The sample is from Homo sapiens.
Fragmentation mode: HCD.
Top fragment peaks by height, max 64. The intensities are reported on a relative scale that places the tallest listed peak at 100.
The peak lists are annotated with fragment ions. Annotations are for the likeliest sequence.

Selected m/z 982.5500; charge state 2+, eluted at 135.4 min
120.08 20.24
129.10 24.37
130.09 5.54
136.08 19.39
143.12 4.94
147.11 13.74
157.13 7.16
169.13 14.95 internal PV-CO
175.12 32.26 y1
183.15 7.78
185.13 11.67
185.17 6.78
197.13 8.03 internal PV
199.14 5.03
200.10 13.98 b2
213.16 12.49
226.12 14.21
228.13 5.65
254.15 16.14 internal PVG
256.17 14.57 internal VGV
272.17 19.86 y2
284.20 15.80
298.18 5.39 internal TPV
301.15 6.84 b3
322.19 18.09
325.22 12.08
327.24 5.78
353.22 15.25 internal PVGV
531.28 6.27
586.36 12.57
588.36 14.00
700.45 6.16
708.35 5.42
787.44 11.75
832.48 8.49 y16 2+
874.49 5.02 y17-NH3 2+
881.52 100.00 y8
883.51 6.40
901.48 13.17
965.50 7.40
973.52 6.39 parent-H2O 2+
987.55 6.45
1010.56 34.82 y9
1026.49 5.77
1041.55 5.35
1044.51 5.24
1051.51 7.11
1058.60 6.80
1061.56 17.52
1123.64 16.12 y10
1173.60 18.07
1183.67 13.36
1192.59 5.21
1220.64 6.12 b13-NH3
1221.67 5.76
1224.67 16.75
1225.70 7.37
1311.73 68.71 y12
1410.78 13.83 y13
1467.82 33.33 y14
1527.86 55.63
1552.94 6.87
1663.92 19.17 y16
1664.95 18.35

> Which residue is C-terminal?
Arginine, symbol R.

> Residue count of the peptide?
Its length is 19 residues.

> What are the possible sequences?
AQTPVGVSTLEPGQTLLPR (probable)

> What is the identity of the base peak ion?
The ion observed at m/z 881.52 is y8. It represents the last 8 residues (PGQTLLPR), charge 1+.